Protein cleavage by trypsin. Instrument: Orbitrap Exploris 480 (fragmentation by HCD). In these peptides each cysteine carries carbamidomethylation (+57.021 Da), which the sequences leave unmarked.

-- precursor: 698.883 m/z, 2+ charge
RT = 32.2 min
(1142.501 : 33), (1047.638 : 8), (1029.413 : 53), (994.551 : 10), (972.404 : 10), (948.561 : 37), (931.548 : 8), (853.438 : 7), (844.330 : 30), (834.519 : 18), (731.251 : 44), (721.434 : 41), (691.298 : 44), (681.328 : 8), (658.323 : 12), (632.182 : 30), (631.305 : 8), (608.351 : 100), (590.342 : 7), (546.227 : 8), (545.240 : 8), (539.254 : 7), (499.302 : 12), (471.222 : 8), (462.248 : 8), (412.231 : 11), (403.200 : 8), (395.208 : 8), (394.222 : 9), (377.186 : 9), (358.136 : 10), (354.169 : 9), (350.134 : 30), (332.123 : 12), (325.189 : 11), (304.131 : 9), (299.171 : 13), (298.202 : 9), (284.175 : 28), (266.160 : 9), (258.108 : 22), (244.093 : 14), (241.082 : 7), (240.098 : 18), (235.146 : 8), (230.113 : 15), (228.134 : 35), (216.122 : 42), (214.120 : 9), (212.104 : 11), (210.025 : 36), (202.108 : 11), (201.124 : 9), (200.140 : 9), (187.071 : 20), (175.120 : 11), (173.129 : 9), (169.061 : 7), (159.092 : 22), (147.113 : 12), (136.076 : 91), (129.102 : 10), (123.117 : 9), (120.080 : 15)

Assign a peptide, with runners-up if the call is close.
EGYVNLLPVQHK (very strong)

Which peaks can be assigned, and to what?
y_1+	147.113
y_2+	284.175
y_3+	412.231
y_5+	608.351
y_6+	721.434
y_7+	834.519
y_8+	948.561
y_9+	1047.638
b_2+	187.071
b_3+	350.134
y_1-H2O+	129.102
y_2-H2O+	266.160
y_3-H2O+	394.222
b_2-H2O+	169.061
b_3-H2O+	332.123
b_5-H2O+	545.240
b_6-H2O+	658.323
internal-PVQ	325.189
internal-PVQH	462.248
imm. Y	136.076

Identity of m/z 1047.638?
m/z 1047.638, ion y_9+, the last 9 residues (VNLLPVQHK), charge 1+.

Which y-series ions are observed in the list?
y1, y2, y3, y5, y6, y7, y8 and y9.

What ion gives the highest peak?
The annotation at m/z 608.351 is y_5+, which stands for the last 5 residues (PVQHK), charge 1+.